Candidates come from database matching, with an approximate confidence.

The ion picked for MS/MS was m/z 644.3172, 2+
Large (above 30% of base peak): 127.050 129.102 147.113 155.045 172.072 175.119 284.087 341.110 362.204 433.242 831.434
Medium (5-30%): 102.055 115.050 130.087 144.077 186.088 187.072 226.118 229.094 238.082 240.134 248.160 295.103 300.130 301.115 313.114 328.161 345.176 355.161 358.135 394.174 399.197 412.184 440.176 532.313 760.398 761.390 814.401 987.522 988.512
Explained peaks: 147.113 (y1); 248.160 (y2); 362.204 (y3); 433.242 (y4); 532.313 (y5); 760.398 (y7); 831.434 (y8); 987.522 (y10); 172.072 (b2); 301.115 (b3); 358.135 (b4); 129.102 (y1-H2O); 130.087 (y1-NH3); 345.176 (y3-NH3); 814.401 (y8-NH3); 155.045 (b2-NH3); 284.087 (b3-NH3); 341.110 (b4-NH3); 440.176 (b5-NH3); 144.077 (a2); 186.088 (int AN); 187.072 (int EG); 229.094 (int NN); 300.130 (int ANN); 328.161 (int NNV); 399.197 (int VANN); 102.055 (imm(E))
Candidate: GNEGVANNVANTK
Confidence in the match: 99%
Other candidates: none
Chemical formula: C51H86N18O21
Calculated monoisotopic mass: 1286.6215 Da
Stretches of unproven order: G1-N2

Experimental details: Urea lysis with sonication, reduction/alkylation, two-step trypsin digestion, high-pH reverse-phase fractionation pooled into four fractions; nanoLC (EASY-nLC 1000) C18 gradient, NSI, Q Exactive Plus data-dependent MS/MS (top 20). Recorded for this sample: organism: bioreactor microbial community (Methylocystis, Pseudoxanthomonas, Meiothermus); treatment: methane with selenate as electron acceptor. For digestion, trypsin was used. The peptide ions were fragmented by HCD; the mass spectrometer was Q Exactive Plus.